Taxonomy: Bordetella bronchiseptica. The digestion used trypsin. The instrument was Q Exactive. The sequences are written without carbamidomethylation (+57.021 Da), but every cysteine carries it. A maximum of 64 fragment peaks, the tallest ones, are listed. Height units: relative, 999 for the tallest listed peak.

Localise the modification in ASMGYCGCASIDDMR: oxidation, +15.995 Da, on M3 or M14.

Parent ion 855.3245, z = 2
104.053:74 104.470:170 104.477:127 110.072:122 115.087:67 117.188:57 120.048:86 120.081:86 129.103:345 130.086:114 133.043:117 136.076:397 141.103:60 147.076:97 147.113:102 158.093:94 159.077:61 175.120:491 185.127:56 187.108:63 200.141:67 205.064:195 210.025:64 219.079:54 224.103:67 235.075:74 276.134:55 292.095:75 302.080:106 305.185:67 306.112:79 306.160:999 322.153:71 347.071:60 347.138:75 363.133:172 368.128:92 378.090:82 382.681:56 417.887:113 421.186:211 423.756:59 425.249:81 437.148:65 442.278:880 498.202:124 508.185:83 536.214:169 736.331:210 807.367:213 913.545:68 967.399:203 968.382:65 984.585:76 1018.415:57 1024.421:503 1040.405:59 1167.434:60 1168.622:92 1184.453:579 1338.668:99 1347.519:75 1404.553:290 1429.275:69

The modified residue is M3: ASM[+15.9949]GYCGCASIDDMR. Agreement with y2 at 306.160, y9 at 1024.421 and y10 at 1184.453 is found for M3 but not for M14.

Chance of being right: 99%
Ions assigned: 175.120 = y1 | 306.160 = y2 | 421.186 = y3 | 536.214 = y4 | 736.331 = y6 | 807.367 = y7 | 967.399 = y8 | 1024.421 = y9 | 1184.453 = y10 | 1347.519 = y11 | 159.077 = b2 | 306.112 = b3 | 363.133 = b4 | 158.093 = y1-NH3 | 1167.434 = y10-NH3 | 508.185 = b5-H2O | 205.064 = internal-M[+15.9949]G | 235.075 = internal-SM[+15.9949] | 292.095 = internal-SM[+15.9949]G | 368.128 = internal-M[+15.9949]GY | 378.090 = internal-CGC | 104.053 = immonium M | 133.043 = immonium C(cam) | 136.076 = immonium Y